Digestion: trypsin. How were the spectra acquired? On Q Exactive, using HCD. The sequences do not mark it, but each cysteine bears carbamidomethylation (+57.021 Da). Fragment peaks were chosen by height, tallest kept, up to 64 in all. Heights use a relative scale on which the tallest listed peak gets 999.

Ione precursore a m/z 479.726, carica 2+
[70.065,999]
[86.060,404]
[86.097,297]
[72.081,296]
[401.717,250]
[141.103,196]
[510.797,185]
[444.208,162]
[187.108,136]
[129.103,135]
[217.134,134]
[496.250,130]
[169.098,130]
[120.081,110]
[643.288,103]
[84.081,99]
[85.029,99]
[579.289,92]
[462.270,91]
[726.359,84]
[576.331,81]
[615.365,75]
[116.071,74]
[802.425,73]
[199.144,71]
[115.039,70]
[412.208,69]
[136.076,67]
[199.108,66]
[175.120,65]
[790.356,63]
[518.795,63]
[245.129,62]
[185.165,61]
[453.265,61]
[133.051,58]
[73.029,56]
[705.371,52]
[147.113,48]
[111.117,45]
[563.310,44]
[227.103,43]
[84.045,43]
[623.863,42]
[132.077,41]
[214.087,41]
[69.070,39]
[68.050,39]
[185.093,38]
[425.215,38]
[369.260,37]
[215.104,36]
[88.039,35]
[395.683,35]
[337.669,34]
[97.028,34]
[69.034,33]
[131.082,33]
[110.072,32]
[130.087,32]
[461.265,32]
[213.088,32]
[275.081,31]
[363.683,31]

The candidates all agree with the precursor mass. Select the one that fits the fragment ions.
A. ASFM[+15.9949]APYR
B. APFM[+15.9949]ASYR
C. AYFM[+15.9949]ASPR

Choice B, APFM[+15.9949]ASYR.

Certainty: 0.99
Fragment annotation: 175.120 [y1], 425.215 [y3], 496.250 [y4], 643.288 [y5], 790.356 [y6], 395.683 [y6 2+], 444.208 [y7 2+], 169.098 [b2], 579.289 [y5-CH4SO], 726.359 [y6-CH4SO], 363.683 [y6-CH4SO 2+], 412.208 [y7-CH4SO 2+], 141.103 [a2], 70.065 [Imm-P], 120.081 [Imm-F], 136.076 [Imm-Y]